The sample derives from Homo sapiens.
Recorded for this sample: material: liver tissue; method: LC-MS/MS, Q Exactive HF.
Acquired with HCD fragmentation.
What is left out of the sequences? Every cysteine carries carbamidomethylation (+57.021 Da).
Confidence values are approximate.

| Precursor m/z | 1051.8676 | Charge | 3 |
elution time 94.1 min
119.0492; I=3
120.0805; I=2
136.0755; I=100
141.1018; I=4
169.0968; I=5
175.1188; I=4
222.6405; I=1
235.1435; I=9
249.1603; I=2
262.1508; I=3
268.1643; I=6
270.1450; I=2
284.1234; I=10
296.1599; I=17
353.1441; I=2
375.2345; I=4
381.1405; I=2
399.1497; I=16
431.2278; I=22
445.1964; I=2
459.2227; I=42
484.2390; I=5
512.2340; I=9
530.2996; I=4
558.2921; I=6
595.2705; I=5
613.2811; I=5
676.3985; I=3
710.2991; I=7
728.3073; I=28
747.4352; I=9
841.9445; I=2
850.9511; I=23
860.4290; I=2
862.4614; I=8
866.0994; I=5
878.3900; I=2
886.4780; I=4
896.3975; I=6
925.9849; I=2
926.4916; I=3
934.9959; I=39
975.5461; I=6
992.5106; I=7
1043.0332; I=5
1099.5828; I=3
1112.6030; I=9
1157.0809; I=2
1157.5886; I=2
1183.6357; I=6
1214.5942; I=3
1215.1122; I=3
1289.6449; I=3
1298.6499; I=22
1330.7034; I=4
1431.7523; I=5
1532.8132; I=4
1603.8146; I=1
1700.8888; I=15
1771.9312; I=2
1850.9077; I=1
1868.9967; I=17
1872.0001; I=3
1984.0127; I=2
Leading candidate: (-17.03)-QAIYVPADDLTDPAPATTFAHLDATTVLSR
P(correct): 0.99
Chemical formula: C141H217N35O47 | Error: +4.6 ppm | Bond coverage: 23 of 29 | Protein: ATP synthase F(1) complex subunit beta, mitochondrial (ATP5F1B, P06576) | Order not shown by the fragments: Q1-I3, P6-A7, P15-A16, T25-V27
Matched peaks:
120.0805 Imm-F
136.0755 Imm-Y
141.1018 internal-PA-CO
169.0968 internal-PA
175.1188 y(1)
262.1508 y(2)
268.1643 a(3)
270.1450 internal-PAT
284.1234 internal-PAD
296.1599 b(3)
375.2345 y(3)
399.1497 internal-PADD
431.2278 a(4)
459.2227 b(4)
512.2340 internal-PADDL
530.2996 a(5)
558.2921 b(5)
613.2811 internal-PADDLT
676.3985 y(6)
747.4352 y(7)
841.9445 y(16)-H2O 2+
850.9511 y(16) 2+
862.4614 y(8)
886.4780 y(17) 2+
925.9849 y(18)-H2O 2+
926.4916 y(18)-NH3 2+
934.9959 y(18) 2+
975.5461 y(9)
992.5106 y(19) 2+
1043.0332 y(20) 2+
1099.5828 y(21) 2+
1112.6030 y(10)
1157.0809 y(22) 2+
1157.5886 y(22) 2+ 13C
1183.6357 y(11)
1214.5942 y(23) 2+
1289.6449 y(25)-H2O 2+
1298.6499 y(25) 2+
1330.7034 y(12)
1431.7523 y(13)
1532.8132 y(14)
1700.8888 y(16)
1771.9312 y(17)
1868.9967 y(18)
1984.0127 y(19)